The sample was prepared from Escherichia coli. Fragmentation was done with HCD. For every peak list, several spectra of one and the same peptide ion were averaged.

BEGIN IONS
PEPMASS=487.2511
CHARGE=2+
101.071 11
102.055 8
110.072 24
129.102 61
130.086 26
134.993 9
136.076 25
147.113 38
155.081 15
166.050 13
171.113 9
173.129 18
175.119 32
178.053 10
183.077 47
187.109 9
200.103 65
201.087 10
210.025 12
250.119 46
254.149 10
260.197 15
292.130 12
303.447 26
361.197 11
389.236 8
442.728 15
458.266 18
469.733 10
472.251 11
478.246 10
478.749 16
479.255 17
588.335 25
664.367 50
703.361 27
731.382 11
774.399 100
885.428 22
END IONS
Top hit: AQADAQELK, probability 99%
Share of listed intensity explained: 53%
Bonds covered: 6 of 8
Peak assignments: immonium Q = 101.071; immonium E = 102.055; y1-H2O = 129.102; y1-NH3 = 130.086; y1 = 147.113; b2-NH3 = 183.077; b2 = 200.103; y2 = 260.197; y3 = 389.236; y8-H2O++ = 442.728; precursor-H2O++ = 478.246; y5 = 588.335; y6 = 703.361; y7 = 774.399; y8-NH3 = 885.428